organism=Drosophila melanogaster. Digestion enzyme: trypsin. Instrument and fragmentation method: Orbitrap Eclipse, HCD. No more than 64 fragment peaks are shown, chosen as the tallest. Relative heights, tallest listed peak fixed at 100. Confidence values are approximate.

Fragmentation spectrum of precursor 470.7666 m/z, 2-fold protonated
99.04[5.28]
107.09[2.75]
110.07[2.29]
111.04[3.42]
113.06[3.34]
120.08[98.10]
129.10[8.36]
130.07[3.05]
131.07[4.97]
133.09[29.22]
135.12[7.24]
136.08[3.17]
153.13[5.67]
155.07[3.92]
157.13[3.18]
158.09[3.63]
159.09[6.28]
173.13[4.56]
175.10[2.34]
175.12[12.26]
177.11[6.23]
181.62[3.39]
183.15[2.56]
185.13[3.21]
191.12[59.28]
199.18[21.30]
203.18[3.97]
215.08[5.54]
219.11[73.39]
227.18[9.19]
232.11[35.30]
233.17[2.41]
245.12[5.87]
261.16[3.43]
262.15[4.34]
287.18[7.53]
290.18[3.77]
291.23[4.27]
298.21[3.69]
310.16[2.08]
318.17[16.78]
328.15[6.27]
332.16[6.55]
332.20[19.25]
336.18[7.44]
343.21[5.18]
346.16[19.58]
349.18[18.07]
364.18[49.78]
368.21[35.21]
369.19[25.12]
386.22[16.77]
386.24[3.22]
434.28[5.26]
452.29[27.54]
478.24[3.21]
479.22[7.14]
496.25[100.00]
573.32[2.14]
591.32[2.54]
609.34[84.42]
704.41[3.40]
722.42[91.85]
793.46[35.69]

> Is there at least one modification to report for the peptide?
None.

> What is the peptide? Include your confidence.
- FALLFSSR: 99%

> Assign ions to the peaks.
175.12 -> y1, 262.15 -> y2, 349.18 -> y3, 496.25 -> y4, 609.34 -> y5, 722.42 -> y6, 793.46 -> y7, 219.11 -> b2, 332.20 -> b3, 158.09 -> y1-NH3, 245.12 -> y2-NH3, 332.16 -> y3-NH3, 478.24 -> y4-H2O, 479.22 -> y4-NH3, 591.32 -> y5-H2O, 704.41 -> y6-H2O, 191.12 -> a2, 157.13 -> internal AL-CO, 185.13 -> internal AL, 199.18 -> internal LL-CO, 227.18 -> internal LL, 233.17 -> internal LF-CO, 261.16 -> internal LF, 298.21 -> internal ALL, 120.08 -> F immonium

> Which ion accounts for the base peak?
The ion y4 gives the peak at m/z 496.25; it corresponds to the last 4 residues (FSSR), charge 1+.

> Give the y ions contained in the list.
y1, y2, y3, y4, y5, y6 and y7.